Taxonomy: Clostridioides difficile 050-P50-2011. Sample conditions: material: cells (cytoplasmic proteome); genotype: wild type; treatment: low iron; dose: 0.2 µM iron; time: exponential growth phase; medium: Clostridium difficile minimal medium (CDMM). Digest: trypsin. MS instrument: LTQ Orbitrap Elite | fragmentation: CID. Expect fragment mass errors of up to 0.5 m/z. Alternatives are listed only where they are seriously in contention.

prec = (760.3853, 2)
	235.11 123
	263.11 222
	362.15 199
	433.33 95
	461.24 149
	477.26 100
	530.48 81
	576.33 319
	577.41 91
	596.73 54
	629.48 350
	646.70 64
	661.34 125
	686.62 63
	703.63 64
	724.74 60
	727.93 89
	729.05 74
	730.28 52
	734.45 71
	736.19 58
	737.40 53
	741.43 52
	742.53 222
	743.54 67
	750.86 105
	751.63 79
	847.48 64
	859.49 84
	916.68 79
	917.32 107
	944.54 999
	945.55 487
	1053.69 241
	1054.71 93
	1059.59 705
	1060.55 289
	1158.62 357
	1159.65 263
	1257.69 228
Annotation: 235.11 a2, 263.11 b2, 362.15 b3, 433.33 a4, 461.24 b4, 530.48 y10++, 576.33 b5, 577.41 b5 13C, 629.48 y12++, 661.34 y6, 847.48 y8, 859.49 b8, 944.54 y9, 945.55 y9 13C, 1059.59 y10, 1060.55 y10 13C, 1158.62 y11, 1159.65 y11 13C, 1257.69 y12
Suggested sequence: YVVVDPGETGLNEK (confidence 99%)
Precursor error: -0.4 ppm; Bonds covered: 6 of 13; Source protein: DNA-directed RNA polymerase subunit beta' (rpoC, Q18CF3); Location: 134-147; Specificity: one end was not made by the enzyme; Residues whose order the peaks leave open: Y1-V2, G7-E8, T9-K14